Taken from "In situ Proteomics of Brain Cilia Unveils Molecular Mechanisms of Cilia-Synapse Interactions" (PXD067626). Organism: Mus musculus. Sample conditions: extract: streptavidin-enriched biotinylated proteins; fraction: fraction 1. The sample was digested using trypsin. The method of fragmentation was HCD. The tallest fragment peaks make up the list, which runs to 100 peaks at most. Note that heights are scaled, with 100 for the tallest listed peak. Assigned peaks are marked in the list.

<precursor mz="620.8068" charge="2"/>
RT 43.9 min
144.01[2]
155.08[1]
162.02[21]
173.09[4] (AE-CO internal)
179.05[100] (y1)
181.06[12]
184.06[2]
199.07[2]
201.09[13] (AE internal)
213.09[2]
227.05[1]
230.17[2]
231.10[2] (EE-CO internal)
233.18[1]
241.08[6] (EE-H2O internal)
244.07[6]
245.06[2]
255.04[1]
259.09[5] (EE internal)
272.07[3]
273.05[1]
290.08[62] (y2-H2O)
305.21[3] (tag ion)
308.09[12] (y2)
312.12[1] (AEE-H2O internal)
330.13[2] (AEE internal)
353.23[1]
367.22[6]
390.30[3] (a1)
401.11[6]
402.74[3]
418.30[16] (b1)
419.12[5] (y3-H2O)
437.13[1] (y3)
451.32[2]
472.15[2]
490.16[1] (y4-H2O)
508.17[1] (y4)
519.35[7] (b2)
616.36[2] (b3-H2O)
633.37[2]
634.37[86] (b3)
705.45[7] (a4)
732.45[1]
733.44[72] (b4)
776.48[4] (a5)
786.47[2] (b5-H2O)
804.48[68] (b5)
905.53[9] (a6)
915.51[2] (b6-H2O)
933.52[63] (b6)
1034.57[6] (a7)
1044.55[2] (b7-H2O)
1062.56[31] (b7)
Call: [TMTpro]-LTDVAEEC[Carbamidomethyl], probability 99%
Modifications: a TMTpro tag on the N-terminus and carbamidomethylation on C8
Chemical formula: C45[13C]7H86N10[15N]2O20S
Monoisotopic mass: 1239.5978 Da
Mass error: +1.0 ppm
Explained intensity: 88%
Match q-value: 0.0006
Measured neutral mass: 1239.599 Da
Cleavage: one end was not made by the enzyme
Residues the ladder does not order: none